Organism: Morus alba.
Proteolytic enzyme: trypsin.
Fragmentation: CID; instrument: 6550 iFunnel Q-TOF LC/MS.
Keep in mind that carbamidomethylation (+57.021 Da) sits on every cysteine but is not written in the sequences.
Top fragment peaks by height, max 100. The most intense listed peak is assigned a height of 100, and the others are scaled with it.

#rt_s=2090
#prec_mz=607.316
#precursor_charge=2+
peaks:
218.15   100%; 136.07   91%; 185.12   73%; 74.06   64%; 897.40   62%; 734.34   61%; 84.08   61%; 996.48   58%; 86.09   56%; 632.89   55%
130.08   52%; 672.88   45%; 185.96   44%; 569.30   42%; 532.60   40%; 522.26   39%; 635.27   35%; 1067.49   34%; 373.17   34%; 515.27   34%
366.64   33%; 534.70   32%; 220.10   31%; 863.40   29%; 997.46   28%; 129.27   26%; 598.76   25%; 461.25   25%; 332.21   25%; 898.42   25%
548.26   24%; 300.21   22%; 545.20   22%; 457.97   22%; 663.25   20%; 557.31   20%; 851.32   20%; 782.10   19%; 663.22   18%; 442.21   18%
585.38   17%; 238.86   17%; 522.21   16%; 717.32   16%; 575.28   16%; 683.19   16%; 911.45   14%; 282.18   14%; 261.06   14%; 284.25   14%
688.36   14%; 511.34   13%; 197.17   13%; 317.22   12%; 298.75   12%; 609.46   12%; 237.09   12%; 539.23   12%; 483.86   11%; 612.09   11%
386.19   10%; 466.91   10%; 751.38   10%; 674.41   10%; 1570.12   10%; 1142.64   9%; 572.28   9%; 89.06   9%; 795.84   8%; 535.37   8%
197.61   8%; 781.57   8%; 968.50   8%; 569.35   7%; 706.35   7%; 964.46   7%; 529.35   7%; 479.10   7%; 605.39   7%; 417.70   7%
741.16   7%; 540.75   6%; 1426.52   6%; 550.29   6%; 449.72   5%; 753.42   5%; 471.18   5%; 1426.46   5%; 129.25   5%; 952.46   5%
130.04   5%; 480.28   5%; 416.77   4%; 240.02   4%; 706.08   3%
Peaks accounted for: y2 = 218.15; y3 = 317.22; y4 = 480.28; b5 = 635.27; b6 = 734.34; b7 = 897.40; b8 = 996.48; y1-NH3 = 130.08; b4-NH3 = 471.18; b6-NH3 = 717.32; immonium K-NH3 = 84.08; immonium Y = 136.07
Candidates:
1. DRESFVYVAK (confidence 90%)
Modified residues: none; Formula: C55H84N14O17; Cleavages seen: 4 of 9; Source protein: 14-3-3-like protein D (L484_004812, W9RKB8); Protein positions: 4-13